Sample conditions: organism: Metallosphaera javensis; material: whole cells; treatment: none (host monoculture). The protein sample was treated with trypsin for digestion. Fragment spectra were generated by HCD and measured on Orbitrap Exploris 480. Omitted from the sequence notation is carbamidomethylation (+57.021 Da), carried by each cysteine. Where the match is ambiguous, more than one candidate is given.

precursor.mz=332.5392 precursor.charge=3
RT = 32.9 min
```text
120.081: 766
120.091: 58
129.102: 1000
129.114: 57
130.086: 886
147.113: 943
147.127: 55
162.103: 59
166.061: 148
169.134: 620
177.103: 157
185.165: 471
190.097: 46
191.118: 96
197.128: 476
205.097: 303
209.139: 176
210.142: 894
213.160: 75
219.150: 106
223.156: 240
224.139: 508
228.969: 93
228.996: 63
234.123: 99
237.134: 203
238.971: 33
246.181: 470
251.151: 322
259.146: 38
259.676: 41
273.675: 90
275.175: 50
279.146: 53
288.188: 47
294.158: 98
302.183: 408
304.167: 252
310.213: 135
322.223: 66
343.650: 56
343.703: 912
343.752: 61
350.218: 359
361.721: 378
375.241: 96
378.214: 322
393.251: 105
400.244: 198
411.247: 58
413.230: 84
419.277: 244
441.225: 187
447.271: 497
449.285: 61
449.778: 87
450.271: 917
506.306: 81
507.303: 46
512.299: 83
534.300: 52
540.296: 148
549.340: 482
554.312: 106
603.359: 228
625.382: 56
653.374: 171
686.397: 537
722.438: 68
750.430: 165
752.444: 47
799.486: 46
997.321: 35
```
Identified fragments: 147.113 = y1; 246.181 = y2; 393.251 = y3; 450.271 = y4; 549.340 = y5; 275.175 = y5^2; 686.397 = y6; 343.703 = y6^2; 799.486 = y7; 400.244 = y7^2; 449.778 = y8^2; 197.128 = b2; 310.213 = b3; 447.271 = b4; 224.139 = b4^2; 273.675 = b5^2; 603.359 = b6; 302.183 = b6^2; 750.430 = b7; 129.102 = y1-18; 130.086 = y1-17; 375.241 = y3-18; 169.134 = a2; 419.277 = a4; 722.438 = a7; 177.103 = internal GF-28; 185.165 = internal VI-28; 205.097 = internal GF; 209.139 = internal HV-28; 213.160 = internal VI; 223.156 = internal IH-28; 237.134 = internal HV; 251.151 = internal IH; 294.158 = internal HVG; 304.167 = internal VGF; 350.218 = internal VIH; 441.225 = internal HVGF; 449.285 = internal VIHV; 120.081 = Imm-F
Proposed sequence: PVIHVGFVK
Certainty: high
Chemical formula: C49H78N12O10; Monoisotopic mass: 994.5964 Da; Precursor error: -0.6 ppm; Share of listed intensity explained: 78%; Bond coverage: 8 of 8; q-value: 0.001; Measured neutral mass: 994.596 Da; Stretches of unproven order: none